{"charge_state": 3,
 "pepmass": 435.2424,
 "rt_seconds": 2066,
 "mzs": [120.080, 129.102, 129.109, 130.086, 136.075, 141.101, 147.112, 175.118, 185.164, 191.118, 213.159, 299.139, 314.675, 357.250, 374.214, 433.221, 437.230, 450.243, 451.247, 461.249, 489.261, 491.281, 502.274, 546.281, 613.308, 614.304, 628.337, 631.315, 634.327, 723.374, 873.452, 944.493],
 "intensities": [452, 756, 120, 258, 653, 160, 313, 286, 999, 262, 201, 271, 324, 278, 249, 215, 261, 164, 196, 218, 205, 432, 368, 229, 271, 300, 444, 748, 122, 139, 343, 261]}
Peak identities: {"a(2)": 185.16, "y(5)": 631.32, "F immonium": 120.08, "y(4)": 502.27, "y(6)": 873.45, "y(1)": 175.12, "y(5)-H2O": 613.31, "y(6)^2+": 437.23, "y(7)": 944.49, "y(3)": 374.21, "y(8)^2+": 546.28, "internal-FAK(gg)": 461.25, "b(2)": 213.16}
Rank 1: LVFAK(gg)EQQAR, very high, 99%
Molecular formula: C57H94N18O17
Share of listed intensity explained: 47%
Protein match: Obscurin (Obscn, A2AAJ9)
Organism: Mus musculus
Neutral mass: 1302.705 Da
Stretches of unproven order: L1-V2, Q8-A9

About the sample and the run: This sample is of Mus musculus origin. Sample conditions: material: tibialis anterior muscle (pooled); extract: diGly (K-ε-GG) ubiquitin remnant peptide enrichment. For digestion, trypsin was used. Fragmentation was carried out by HCD, with Orbitrap Fusion Lumos as the instrument.